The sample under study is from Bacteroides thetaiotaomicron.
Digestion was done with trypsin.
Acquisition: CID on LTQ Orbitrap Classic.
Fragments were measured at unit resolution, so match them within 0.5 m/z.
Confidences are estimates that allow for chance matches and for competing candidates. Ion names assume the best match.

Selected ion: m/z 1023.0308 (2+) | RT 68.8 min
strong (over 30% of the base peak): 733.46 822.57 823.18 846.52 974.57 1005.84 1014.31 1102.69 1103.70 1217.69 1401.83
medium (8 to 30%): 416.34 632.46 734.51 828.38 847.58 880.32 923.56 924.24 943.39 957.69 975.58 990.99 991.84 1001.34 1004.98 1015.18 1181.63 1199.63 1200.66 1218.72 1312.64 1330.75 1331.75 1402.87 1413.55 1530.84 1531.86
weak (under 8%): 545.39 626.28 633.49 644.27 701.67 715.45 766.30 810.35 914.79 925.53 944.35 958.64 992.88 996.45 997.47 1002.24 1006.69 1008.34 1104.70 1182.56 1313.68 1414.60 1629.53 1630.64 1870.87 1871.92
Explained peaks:
416.34: y3 +LQR
545.39: y4 +E
632.46: y5 +S
733.46: y6 +T
846.52: y7 +L
974.57: y8 +Q
1102.69: y9 +K
1217.69: y10 +D
1330.75: y11 +L
1401.83: y12 +A
701.67: y12(2+)
1530.84: y13 +E
822.57: y14(2+) +I
880.32: y15(2+) +D
923.56: y16(2+) +S
644.27: b6
828.38: b8 +AL
943.39: b9 +D
1199.63: b11 +KQ
1312.64: b12 +L
1870.87: b17
626.28: b6-18
810.35: b8-18
925.53: b9-18
1181.63: b11-18
1014.31: p-18(2+)
633.49: y5 13C
734.51: y6 13C
847.58: y7 13C
944.35: b9 13C
975.58: y8 13C
1103.70: y9 13C
1218.72: y10 13C
1331.75: y11 13C
1402.87: y12 13C
1531.86: y13 13C
1871.92: b17 13C
Possible sequences:
* AQSDIEALDKQLTSELQR (99%)
Modified residues: none
Formula: C85H145N25O33
Calculated monoisotopic mass: 2044.0437 Da
Intensity explained: 75%
Backbone bonds with an ion: 15 of 17
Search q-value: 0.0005
From protein: Membrane protein (BatF92_02180, A0A0P0F000)
Residues: 42-59
Species: Bacteroides thetaiotaomicron
Residues the ladder does not order: A1-Q2, L16-Q17